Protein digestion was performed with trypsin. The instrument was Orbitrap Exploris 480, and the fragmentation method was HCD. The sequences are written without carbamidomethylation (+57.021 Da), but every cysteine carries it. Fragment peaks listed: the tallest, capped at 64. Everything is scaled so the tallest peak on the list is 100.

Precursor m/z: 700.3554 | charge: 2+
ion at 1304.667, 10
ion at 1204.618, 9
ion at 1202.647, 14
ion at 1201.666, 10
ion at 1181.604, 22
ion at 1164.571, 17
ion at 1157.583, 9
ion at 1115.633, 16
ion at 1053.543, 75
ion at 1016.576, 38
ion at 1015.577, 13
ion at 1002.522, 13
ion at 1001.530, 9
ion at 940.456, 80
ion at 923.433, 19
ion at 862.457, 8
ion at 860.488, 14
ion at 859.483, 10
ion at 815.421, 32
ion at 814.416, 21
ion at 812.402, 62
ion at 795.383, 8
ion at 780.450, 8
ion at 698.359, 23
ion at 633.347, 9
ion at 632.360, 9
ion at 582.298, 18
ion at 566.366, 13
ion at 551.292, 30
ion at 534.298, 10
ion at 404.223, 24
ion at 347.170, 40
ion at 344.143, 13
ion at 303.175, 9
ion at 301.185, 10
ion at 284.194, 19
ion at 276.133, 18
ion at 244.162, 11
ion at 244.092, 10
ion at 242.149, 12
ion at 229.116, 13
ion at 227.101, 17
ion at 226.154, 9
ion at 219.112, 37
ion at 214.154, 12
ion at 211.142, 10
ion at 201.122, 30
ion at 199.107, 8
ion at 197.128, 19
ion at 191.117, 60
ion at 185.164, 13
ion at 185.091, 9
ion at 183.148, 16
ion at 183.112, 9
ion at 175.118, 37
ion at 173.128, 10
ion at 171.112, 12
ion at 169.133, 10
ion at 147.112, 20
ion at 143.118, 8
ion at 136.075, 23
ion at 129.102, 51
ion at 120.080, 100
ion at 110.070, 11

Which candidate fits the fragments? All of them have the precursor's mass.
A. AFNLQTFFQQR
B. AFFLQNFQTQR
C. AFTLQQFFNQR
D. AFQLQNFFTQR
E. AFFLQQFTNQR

D

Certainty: 99%
Peak identities:
y1: 175.118
y2: 303.175
y3: 404.223
y4: 551.292
y5: 698.359
y6: 812.402
y7: 940.456
y8: 1053.543
y9: 1181.604
b2: 219.112
b3: 347.170
y7-NH3: 923.433
y9-NH3: 1164.571
y9-H2O++: 582.298
a2: 191.117
int QL-CO: 214.154
int QL: 242.149
int FQ: 276.133
imm. F: 120.080